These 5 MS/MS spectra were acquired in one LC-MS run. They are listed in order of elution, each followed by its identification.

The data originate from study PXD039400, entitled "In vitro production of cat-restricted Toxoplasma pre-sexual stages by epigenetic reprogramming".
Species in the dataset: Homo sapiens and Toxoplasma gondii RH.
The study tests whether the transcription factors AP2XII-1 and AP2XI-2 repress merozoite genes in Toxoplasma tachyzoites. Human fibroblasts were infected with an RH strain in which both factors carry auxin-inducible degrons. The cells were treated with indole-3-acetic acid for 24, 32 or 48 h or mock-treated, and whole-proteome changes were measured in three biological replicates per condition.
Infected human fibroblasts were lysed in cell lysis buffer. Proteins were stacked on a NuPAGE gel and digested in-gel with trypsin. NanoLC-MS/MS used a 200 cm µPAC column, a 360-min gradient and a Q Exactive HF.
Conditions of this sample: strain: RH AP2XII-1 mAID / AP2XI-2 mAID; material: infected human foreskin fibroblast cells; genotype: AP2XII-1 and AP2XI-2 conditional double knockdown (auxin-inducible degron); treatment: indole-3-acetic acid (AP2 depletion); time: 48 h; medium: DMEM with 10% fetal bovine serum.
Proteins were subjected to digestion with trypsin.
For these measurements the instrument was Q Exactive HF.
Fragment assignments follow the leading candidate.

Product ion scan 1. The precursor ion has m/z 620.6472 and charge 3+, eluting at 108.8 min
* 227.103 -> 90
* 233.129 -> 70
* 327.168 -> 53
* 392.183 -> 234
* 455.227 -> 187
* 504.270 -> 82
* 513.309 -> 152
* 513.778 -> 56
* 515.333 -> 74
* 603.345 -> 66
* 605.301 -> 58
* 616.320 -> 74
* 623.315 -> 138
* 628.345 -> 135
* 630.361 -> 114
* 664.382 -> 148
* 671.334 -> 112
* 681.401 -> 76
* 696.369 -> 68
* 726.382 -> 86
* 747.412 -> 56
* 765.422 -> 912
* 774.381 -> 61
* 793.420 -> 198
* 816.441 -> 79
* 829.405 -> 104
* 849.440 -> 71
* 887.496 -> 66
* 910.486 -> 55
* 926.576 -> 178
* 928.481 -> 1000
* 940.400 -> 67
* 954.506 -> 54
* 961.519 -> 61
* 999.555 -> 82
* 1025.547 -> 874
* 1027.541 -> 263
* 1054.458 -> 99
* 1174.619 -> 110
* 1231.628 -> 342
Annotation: 513.309 y4 | 628.345 y5 | 928.481 y7 | 1027.541 y8 | 1174.619 y9 | 1231.628 y10 | 616.320 y10++ | 774.381 y13++ | 671.334 y11-H2O++ | 829.405 y14-H2O++
Rank 1: AIQGMQGFVYHDQPLR (0.90)
Intensity explained: 35%; From protein: RNA recognition motif-containing protein (BN1205_093860, B9PJK0); Position in protein: 172-187

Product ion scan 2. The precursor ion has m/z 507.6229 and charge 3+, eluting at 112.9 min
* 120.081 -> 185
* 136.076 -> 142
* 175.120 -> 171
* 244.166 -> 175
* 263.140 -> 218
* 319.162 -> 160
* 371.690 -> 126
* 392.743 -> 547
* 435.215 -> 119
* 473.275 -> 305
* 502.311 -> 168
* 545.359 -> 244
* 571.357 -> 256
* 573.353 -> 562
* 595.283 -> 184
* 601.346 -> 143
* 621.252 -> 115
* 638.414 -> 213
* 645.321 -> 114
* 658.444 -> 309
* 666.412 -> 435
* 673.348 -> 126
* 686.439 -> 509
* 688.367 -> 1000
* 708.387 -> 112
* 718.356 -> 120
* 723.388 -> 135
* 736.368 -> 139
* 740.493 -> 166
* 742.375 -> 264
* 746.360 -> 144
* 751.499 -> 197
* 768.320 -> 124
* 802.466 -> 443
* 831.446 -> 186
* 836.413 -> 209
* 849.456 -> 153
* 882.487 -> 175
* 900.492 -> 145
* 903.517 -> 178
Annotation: 473.275 y4 | 645.321 y6 | 742.375 y7 | 371.690 y7++ | 666.412 b5 | 638.414 a5
Rank 1: LWRPILPGDPQTK (0.90)
Intensity explained: 15%

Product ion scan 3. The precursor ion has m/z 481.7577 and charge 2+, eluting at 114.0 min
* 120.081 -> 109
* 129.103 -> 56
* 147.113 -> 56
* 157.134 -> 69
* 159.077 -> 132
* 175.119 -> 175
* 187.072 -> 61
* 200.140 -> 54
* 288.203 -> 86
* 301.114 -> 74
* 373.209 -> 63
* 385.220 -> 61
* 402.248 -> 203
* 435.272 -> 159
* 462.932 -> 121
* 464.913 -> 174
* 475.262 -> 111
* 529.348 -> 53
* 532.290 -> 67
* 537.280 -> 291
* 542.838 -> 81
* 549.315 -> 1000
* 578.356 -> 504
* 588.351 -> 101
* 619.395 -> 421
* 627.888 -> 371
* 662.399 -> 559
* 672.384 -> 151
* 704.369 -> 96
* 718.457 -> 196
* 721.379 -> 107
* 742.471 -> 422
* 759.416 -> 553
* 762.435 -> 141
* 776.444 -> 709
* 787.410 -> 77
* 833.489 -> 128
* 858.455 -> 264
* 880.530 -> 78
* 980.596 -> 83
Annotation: 175.119 y1 | 288.203 y2 | 402.248 y3 | 549.315 y4 | 662.399 y5 | 776.444 y6 | 187.072 b2 | 301.114 b3 | 385.220 y3-NH3 | 532.290 y4-NH3 | 759.416 y6-NH3 | 159.077 a2 | 120.081 immonium F
Rank 1: DANLFNLR (0.99)
Intensity explained: 46%; From protein: Guanylate binding protein, putative (BN1205_106310, B6KR20); Position in protein: 349-356

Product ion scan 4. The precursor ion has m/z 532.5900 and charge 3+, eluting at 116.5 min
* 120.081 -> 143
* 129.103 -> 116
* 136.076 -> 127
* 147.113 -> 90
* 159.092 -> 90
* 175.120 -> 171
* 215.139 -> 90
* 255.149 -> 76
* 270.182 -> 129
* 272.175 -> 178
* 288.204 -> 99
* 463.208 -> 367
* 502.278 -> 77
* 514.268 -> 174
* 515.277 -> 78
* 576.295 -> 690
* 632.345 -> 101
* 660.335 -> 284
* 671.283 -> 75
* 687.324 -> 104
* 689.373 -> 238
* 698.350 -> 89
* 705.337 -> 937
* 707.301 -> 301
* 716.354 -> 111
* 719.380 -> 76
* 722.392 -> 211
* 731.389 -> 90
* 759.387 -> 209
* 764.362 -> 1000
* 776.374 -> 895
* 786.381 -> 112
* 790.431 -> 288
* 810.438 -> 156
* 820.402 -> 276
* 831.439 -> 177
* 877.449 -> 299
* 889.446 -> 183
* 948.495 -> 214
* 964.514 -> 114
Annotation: 175.120 y1 | 463.208 y3 | 576.295 y4 | 705.337 y5 | 776.374 y6 | 707.301 b8 | 687.324 y5-H2O | 120.081 immonium F
Rank 1: TAGFSGADLAELC(+57.02)QR (0.90)
Intensity explained: 39%

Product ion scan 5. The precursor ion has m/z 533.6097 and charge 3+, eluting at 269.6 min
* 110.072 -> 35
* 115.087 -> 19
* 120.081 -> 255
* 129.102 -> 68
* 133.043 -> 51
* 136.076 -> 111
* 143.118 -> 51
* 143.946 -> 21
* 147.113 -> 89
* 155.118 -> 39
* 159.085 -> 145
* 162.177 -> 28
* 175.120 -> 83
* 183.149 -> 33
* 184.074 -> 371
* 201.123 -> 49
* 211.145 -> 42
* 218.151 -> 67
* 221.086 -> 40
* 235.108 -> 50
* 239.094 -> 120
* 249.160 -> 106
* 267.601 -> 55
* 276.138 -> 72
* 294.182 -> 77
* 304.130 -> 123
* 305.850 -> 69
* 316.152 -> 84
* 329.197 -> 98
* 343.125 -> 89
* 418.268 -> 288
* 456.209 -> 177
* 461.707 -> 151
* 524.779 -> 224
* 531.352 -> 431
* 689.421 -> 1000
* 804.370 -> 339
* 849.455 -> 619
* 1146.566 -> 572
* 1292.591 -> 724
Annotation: 147.113 y1 | 418.268 y4 | 531.352 y5 | 689.421 y7 | 849.455 y8 | 316.152 b3 | 129.102 y1-H2O | 201.123 y4-NH3++ | 133.043 immonium C(cam) | 136.076 immonium Y
Rank 1: SDIYSAIC(+57.02)SAIGTLK (0.90)
Intensity explained: 39%